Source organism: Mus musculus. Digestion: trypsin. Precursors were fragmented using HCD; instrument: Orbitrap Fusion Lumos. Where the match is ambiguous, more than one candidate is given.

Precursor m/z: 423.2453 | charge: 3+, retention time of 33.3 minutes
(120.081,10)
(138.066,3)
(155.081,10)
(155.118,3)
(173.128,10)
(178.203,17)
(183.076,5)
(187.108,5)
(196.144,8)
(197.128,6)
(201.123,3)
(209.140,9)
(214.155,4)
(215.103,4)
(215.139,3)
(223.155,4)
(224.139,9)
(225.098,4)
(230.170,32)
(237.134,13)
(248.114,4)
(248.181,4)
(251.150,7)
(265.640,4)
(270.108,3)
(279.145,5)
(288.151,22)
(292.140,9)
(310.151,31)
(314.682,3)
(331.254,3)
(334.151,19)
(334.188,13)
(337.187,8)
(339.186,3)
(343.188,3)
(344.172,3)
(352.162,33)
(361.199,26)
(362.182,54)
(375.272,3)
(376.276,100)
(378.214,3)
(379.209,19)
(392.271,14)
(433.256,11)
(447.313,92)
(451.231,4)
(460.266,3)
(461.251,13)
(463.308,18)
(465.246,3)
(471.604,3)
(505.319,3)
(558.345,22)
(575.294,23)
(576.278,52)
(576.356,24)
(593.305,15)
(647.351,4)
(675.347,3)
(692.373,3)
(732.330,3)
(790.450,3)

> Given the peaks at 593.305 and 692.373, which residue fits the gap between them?
The spacing comes out at 99.068. That corresponds to valine (V), residue mass 99.068.

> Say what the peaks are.
376.28 y1+ +K[TMT6plex], 447.31 y2+ +A, 576.36 y3+ +E, 790.45 y5+ +DV, 379.21 b3+ +QIH, 593.31 b5+ +VD, 692.37 b6+ +V, 558.35 y3-H2O+, 224.14 b2-H2O+, 361.20 b3-H2O+, 362.18 b3-NH3+, 460.27 b4-H2O+, 461.25 b4-NH3+, 575.29 b5-H2O+, 576.28 b5-NH3+, 288.15 b5-H2O++, 675.35 b6-NH3+, 214.16 a2+, 187.11 int VD-CO, 209.14 int HV-CO, 215.10 int VD, 223.16 int IH-CO, 237.13 int HV, 251.15 int IH, 352.16 int HVD, 451.23 int HVDV, 465.25 int IHVD, 230.17 whole tag

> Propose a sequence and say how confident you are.
QIHVDVEAK[TMT6plex] 99%

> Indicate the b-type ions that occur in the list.
b3, b5 and b6.